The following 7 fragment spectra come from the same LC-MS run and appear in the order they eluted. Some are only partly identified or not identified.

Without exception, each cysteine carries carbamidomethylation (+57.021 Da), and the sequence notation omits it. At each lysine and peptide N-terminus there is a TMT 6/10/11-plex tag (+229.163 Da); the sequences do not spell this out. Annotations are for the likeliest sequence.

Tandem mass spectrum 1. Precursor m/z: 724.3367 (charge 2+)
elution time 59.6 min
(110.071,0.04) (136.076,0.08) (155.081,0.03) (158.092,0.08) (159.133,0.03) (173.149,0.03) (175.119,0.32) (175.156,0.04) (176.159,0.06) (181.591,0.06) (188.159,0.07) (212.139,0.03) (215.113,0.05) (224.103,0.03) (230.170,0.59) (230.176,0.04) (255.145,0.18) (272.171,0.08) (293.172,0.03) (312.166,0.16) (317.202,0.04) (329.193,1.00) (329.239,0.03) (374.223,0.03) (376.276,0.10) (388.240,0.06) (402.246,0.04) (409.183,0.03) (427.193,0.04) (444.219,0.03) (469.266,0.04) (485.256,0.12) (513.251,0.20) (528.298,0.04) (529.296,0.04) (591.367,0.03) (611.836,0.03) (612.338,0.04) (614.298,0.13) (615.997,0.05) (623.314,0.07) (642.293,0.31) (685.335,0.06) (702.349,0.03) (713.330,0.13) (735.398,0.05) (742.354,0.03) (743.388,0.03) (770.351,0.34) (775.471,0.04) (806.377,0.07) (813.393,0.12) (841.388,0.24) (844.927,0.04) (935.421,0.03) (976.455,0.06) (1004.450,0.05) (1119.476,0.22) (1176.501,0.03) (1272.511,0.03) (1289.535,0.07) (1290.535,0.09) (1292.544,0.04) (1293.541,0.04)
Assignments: 175.119 (y1 +R); 272.171 (y2 +P); 329.193 (y3 +G); 444.219 (y4 +D); 806.377 (y8); 935.421 (y9 +E); 513.251 (b3 +D[Dehydrated]GE); 642.293 (b4 +E); 713.330 (b5 +A); 770.351 (b6 +G); 841.388 (b7 +A); 1004.450 (b8 +Y); 1119.476 (b9 +D); 1176.501 (b10 +G); 158.092 (y1-NH3); 255.145 (y2-NH3); 312.166 (y3-NH3); 427.193 (y4-NH3); 485.256 (a3); 614.298 (a4); 685.335 (a5); 742.354 (a6); 813.393 (a7); 976.455 (a8); 155.081 (int. GP); 136.076 (imm(Y)); 230.170 (tag ion)
Top hit: D[Dehydrated]GEEAGAYDGPR
Chance of being right: 65%
Competing matches: DGE[Dehydrated]EAGAYDGPR - 20%
These differ only in where the modification sits.
Neutral mass: 1446.659 Da

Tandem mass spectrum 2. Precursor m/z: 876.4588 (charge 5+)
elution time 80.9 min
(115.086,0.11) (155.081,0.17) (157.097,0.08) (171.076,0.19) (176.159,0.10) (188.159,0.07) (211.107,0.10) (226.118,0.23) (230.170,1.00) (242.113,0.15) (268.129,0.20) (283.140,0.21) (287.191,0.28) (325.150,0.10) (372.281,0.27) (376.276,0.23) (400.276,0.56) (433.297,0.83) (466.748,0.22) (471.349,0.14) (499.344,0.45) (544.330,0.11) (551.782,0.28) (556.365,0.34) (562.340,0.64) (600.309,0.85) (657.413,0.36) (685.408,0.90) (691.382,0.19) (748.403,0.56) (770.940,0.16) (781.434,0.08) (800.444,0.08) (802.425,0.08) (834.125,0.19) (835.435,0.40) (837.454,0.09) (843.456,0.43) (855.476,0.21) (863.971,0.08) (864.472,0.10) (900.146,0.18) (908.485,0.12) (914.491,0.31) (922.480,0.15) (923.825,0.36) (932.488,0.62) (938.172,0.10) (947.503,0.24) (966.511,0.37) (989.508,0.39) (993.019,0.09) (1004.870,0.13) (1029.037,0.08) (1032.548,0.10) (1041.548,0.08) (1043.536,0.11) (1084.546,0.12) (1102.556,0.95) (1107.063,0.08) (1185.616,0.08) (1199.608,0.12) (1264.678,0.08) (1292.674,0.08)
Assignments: 376.276 (y1 +K); 433.297 (y2 +G); 562.340 (y3 +E); 691.382 (y4 +E); 748.403 (y5 +G); 835.435 (y6 +S); 932.488 (y7 +P); 466.748 (y7++); 989.508 (y8 +G); 1102.556 (y9 +P[Oxidation]); 551.782 (y9++); 1199.608 (y10 +P); 600.309 (y10++); 287.191 (b1 +G); 400.276 (b2 +L); 499.344 (b3 +V); 556.365 (b4 +G); 685.408 (b5 +E); 855.476 (b7 +P[Oxidation]G); 770.940 (b12++); 863.971 (b14++ +GE); 993.019 (b17++ +SGN); 781.434 (b18+++ +K); 800.444 (b19+++ +G); 1264.678 (b20++ +E); 843.456 (b20+++); 900.146 (b22+++ +P[Oxidation]G); 923.825 (b23+++ +A); 947.503 (b24+++ +A); 966.511 (b25+++ +G); 1041.548 (b27+++ +PQ); 544.330 (y3-H2O); 1084.546 (y9-H2O); 372.281 (a2); 471.349 (a3); 657.413 (a5); 155.081 (int. GP); 157.097 (int. VG); 171.076 (int. P[Oxidation]G); 211.107 (int. PP[Oxidation]); 226.118 (int. PQ); 242.113 (int. GP[Oxidation]A); 268.129 (int. GPP[Oxidation]); 283.140 (int. GPQ); 325.150 (int. GPP[Oxidation]G); 230.170 (tag ion); 864.472 (b14++ iso1)
Top hit: GLVGEP[Oxidation]GP[Oxidation]AGSKGESGNKGEP[Oxidation]GAAGPQGPP[Oxidation]GPSGEEGK
Chance of being right: 70%
Competing matches: n/a
Neutral mass: 4377.258 Da

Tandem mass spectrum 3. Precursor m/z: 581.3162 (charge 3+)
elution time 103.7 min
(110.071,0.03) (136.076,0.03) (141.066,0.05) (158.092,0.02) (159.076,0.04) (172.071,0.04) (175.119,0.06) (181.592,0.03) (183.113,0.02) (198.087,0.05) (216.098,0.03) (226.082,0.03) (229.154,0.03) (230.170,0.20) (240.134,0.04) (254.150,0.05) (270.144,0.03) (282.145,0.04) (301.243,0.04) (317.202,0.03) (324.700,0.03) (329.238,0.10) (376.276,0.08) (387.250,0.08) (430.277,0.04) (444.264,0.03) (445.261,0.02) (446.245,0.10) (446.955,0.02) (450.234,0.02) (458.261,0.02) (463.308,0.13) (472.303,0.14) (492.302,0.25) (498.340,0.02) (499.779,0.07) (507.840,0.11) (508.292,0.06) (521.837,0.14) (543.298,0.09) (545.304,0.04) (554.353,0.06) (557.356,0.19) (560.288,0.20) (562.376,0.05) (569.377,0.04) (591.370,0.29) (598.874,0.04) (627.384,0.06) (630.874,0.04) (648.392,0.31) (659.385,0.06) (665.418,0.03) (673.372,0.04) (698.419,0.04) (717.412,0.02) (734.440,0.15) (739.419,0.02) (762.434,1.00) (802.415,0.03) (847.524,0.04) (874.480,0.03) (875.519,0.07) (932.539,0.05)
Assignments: 175.119 (y1 +R); 430.277 (y4 +VVG); 545.304 (y5 +D); 317.202 (b1 +S); 446.245 (b2 +E); 543.298 (b3 +P); 739.419 (b5 +PV); 158.092 (y1-NH3); 230.170 (tag ion)
Top hit: SEPPVSEQLDVVGR at M+1
Chance of being right: 80%
Competing matches: n/a
Neutral mass: 1740.927 Da (M+1 peak)

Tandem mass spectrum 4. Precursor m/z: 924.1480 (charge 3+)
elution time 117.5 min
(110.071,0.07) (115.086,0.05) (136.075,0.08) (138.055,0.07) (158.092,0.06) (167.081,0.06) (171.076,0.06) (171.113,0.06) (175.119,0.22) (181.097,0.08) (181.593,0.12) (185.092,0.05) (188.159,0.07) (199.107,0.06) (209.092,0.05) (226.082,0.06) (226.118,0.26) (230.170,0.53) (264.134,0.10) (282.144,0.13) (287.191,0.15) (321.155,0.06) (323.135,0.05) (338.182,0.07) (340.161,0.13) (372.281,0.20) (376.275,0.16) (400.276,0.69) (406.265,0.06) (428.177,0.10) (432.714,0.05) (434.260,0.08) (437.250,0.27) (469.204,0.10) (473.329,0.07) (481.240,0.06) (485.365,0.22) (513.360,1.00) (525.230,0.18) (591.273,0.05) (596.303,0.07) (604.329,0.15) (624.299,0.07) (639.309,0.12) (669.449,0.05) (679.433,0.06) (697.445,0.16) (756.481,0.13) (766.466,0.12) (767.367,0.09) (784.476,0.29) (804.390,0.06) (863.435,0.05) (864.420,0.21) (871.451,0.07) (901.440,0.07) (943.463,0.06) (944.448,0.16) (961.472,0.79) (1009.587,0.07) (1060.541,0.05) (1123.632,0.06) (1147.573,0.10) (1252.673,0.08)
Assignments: 175.119 (y1 +R); 338.182 (y2 +Y); 437.250 (y3 +V); 639.309 (y5 +SD); 767.367 (y6 +Q); 864.420 (y7 +P); 432.714 (y7++); 961.472 (y8 +P); 481.240 (y8++); 1060.541 (y9 +V); 1147.573 (y10 +S); 287.191 (b1 +G); 400.276 (b2 +L); 513.360 (b3 +I); 697.445 (b5 +PS); 784.476 (b6 +S); 1009.587 (b8 +PQ); 1123.632 (b9 +N); 1252.673 (b10 +E); 158.092 (y1-NH3); 321.155 (y2-NH3); 943.463 (y8-H2O); 944.448 (y8-NH3); 679.433 (b5-H2O); 766.466 (b6-H2O); 372.281 (a2); 485.365 (a3); 669.449 (a5); 756.481 (a6); 167.081 (int. PS-H2O); 171.113 (int. PT-CO); 181.097 (int. PT-H2O); 185.092 (int. PS); 199.107 (int. PT); 226.118 (int. PQ); 340.161 (int. PQN); 428.177 (int. PQSD); 469.204 (int. PQNE); 525.230 (int. PPQSD); 624.299 (int. PPQSDV); 136.075 (imm(Y)); 230.170 (tag ion)
Top hit: GLIPSSPQNEPTTASVPPQSDVYR at M+1
Chance of being right: 99%
Competing matches: n/a
Bond coverage: 17 of 23; Neutral mass: 2769.422 Da (M+1 peak)

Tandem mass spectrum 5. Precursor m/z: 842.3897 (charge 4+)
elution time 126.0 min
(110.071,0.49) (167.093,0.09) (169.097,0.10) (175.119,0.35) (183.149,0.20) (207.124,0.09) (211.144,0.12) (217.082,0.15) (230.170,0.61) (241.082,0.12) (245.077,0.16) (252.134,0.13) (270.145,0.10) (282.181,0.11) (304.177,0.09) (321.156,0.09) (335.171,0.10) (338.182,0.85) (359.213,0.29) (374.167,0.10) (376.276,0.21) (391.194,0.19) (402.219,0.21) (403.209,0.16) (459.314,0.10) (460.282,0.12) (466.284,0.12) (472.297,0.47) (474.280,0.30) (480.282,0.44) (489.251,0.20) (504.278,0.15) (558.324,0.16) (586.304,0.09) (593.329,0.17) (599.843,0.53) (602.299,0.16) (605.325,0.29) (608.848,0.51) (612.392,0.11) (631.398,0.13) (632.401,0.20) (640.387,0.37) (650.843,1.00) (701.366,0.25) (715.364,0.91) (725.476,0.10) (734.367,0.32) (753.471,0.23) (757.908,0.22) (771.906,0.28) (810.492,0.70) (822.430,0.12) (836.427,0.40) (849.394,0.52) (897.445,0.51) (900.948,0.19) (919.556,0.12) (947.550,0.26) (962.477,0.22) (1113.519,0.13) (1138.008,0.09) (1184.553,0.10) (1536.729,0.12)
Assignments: 175.119 (y1 +R); 391.194 (y3 +SE); 504.278 (y4 +L); 605.325 (y5 +T); 734.367 (y6 +E); 849.394 (y7 +D); 962.477 (y8 +L); 402.219 (b2 +GD); 602.299 (b4 +AE); 480.282 (b5++ +K); 593.329 (b7++ +PE); 650.843 (b8++ +D); 715.364 (b9++ +E); 771.906 (b10++ +L); 836.427 (b11++ +E); 900.948 (b12++ +E); 1138.008 (b16++); 374.167 (y3-NH3); 230.170 (tag ion)
Top hit: GDAEKPEDELEEEDDDELDETLSER at M+1
Chance of being right: 99%
Competing matches: n/a
Bond coverage: 17 of 24; Neutral mass: 3365.530 Da (M+1 peak)

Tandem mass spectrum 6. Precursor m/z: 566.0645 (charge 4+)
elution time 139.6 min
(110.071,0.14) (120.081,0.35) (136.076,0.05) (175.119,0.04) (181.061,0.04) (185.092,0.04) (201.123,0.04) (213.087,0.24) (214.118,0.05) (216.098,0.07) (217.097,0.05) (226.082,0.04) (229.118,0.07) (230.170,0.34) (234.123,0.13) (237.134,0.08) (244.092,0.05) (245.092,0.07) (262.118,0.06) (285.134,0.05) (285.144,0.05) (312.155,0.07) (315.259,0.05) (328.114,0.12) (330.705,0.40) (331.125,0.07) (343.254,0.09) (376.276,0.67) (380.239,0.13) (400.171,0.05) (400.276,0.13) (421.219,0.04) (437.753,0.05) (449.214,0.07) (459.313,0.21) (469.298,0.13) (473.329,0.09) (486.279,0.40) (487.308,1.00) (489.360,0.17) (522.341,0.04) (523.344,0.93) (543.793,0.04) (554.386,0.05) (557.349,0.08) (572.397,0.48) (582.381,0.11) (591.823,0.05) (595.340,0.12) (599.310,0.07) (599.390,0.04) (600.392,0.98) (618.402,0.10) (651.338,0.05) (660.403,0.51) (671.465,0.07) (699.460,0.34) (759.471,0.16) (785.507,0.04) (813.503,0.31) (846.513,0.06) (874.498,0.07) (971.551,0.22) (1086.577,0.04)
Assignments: 376.276 (y1 +K); 523.344 (y2 +F); 660.403 (y3 +H); 330.705 (y3++); 759.471 (y4 +V); 380.239 (y4++); 874.498 (y5 +D); 437.753 (y5++); 971.551 (y6 +P); 486.279 (y6++); 1086.577 (y7 +D); 543.793 (y7++); 651.338 (y9++ +SQ); 343.254 (b1 +L); 400.276 (b2 +G); 487.308 (b3 +S); 600.392 (b4 +I); 699.460 (b5 +V); 813.503 (b6 +N); 599.310 (y8-NH3++); 469.298 (b3-H2O); 582.381 (b4-H2O); 315.259 (a1); 459.313 (a3); 572.397 (a4); 671.465 (a5); 785.507 (a6); 185.092 (int. DP-CO); 201.123 (int. SI); 213.087 (int. DP); 214.118 (int. VN); 216.098 (int. SQ); 234.123 (int. NF-CO); 237.134 (int. VH); 244.092 (int. QD); 262.118 (int. NF); 285.134 (int. HF); 312.155 (int. PDV); 328.114 (int. DPD); 331.125 (int. SQD); 449.214 (int. PDVH); 110.071 (imm(H)); 120.081 (imm(F)); 230.170 (tag ion)
Top hit: LGSIVNFSQDPDVHFK
Chance of being right: 99%
Competing matches: n/a
Mass error: +1.4 ppm; Bond coverage: 14 of 15; Neutral mass: 2260.229 Da

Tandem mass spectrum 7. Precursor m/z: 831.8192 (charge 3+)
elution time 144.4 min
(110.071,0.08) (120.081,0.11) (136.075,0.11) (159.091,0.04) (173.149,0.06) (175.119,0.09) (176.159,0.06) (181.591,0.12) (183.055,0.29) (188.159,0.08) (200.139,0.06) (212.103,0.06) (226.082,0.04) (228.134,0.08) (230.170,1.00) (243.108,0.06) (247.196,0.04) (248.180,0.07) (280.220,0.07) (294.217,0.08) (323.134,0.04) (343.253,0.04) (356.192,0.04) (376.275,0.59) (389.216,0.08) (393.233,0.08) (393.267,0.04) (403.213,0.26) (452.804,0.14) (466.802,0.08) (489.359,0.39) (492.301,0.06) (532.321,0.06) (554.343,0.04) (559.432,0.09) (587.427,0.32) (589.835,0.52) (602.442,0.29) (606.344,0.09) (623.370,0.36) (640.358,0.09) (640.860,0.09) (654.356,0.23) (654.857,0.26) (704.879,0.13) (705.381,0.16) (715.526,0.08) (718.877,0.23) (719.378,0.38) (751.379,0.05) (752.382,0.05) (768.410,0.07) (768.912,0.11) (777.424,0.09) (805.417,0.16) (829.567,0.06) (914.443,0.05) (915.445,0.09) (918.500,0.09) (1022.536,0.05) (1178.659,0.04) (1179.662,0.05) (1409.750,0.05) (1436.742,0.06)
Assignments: 376.275 (y1 +K); 489.359 (y2 +I); 602.442 (y3 +L); 715.526 (y4 +I); 829.567 (y5 +N); 587.427 (b1 +K); 294.217 (b1++); 393.267 (b3++ +PT); 466.802 (b4++ +F); 532.321 (b5++ +M); 1178.659 (b6 +D); 589.835 (b6++); 654.356 (b7++ +E); 1436.742 (b8 +E); 718.877 (b8++); 768.410 (b9++ +V); 559.432 (a1); 356.192 (int. QNI); 120.081 (imm(F)); 230.170 (tag ion); 654.857 (b7++ iso1); 719.378 (b8++ iso1); 768.912 (b9++ iso1); 1179.662 (b6 iso1)
Top hit: KPTFMDEEVQNILIK at M+1
Chance of being right: 99%
Competing matches: n/a
Bond coverage: 13 of 14; Neutral mass: 2492.436 Da (M+1 peak)

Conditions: The sample originates from Sus scrofa domesticus. Lung proteins extracted by boiling in SDS/NP-40 lysis buffer, BCA and in-gel quantitation, TMT 11-plex labelling, peptide fractionation, Orbitrap LC-MS with MS2, SPS-MS3 or RTS-MS3 acquisition. Sample details: material: lung tissue; tmt mix: control and hydrogen sulfide inhalation lung samples; fraction: fraction 4. The protease here was trypsin. The instrument was Orbitrap Fusion Lumos, and the fragmentation method was HCD.